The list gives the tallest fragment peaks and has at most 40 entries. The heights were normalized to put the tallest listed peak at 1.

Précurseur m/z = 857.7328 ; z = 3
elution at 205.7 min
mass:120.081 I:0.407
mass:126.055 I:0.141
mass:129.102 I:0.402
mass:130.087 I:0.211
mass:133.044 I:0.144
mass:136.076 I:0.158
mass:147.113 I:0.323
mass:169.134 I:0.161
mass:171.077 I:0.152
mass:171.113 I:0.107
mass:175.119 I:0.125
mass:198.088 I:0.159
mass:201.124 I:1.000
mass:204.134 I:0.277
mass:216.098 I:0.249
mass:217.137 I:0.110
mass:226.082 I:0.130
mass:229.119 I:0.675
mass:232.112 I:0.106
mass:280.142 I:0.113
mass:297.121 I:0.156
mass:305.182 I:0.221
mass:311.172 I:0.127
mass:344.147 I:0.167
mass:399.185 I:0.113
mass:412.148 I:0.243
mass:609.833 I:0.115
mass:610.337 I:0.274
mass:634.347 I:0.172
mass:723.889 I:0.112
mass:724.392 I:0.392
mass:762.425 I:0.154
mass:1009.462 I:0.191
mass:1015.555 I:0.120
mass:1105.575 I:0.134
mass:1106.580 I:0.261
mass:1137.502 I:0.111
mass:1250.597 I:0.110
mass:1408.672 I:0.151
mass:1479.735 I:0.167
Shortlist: {"QSLSSDSQC[Carbamidomethyl]VASALQSC[Carbamidomethyl]FSHLMK": "90%"}
Modifications: carbamidomethylation on C9 and carbamidomethylation on C17
Molecular formula: C105H171N31O38S3
Calculated monoisotopic mass: 2570.1563 Da
Share of listed intensity explained: 30%
From protein: Mannose-6-phosphate isomerase (MPI, A0ABI8A0S1)
Location: 181-203
Organism: Felis catus
Precursor neutral mass: 2570.177 Da
Annotated peaks: y1 +K 147.113; y8 1009.462; y10 +LQ 1250.597; y12 +SA 1408.672; b2 +QS 216.098; y1-H2O 129.102; y1-NH3 130.087; b2-H2O 198.088; b3-H2O 311.172; b4-NH3 399.185; imm F 120.081; imm C(cam) 133.044

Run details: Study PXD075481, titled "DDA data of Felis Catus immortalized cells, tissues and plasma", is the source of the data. Biological source: Felis catus. The sample: material: brain tissue; health: healthy. Proteins were cut into peptides with trypsin. Acquired on Q Exactive HF with HCD.